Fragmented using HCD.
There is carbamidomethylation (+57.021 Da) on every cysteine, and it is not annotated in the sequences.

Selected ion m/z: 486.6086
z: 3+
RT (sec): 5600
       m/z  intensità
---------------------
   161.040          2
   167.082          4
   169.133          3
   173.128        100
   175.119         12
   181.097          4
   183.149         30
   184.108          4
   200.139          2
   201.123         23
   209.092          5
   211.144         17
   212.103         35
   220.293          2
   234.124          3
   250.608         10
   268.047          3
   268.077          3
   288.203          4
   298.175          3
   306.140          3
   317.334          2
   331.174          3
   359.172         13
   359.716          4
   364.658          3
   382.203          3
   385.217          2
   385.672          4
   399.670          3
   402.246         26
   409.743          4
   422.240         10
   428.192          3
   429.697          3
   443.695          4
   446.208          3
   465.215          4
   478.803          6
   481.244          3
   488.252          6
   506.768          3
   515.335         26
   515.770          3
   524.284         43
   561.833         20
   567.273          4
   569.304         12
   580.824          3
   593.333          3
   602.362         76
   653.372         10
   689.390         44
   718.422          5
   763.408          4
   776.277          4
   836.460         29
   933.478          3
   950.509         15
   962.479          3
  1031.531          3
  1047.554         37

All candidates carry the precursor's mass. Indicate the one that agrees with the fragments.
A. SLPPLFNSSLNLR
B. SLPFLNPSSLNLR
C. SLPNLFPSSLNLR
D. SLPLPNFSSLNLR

D. Matched ions (b and y): 10 for A, 9 for B, 9 for C and 13 for D.

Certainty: 0.99
Assignments:
mz,ion
175.119,y1 +R
288.203,y2 +L
402.246,y3 +N
515.335,y4 +L
602.362,y5 +S
689.390,y6 +S
836.460,y7 +F
950.509,y8 +N
1047.554,y9 +P
524.284,y9^2
580.824,y10^2 +L
201.123,b2 +SL
298.175,b3 +P
385.217,y3-NH3
933.478,y8-NH3
515.770,y9-NH3^2
173.128,a2
183.149,int(LP-CO)
184.108,int(PN-CO)
211.144,int(LP)
212.103,int(PN)
359.172,int(PNF)
422.240,int(PLPN)
569.304,int(PLPNF)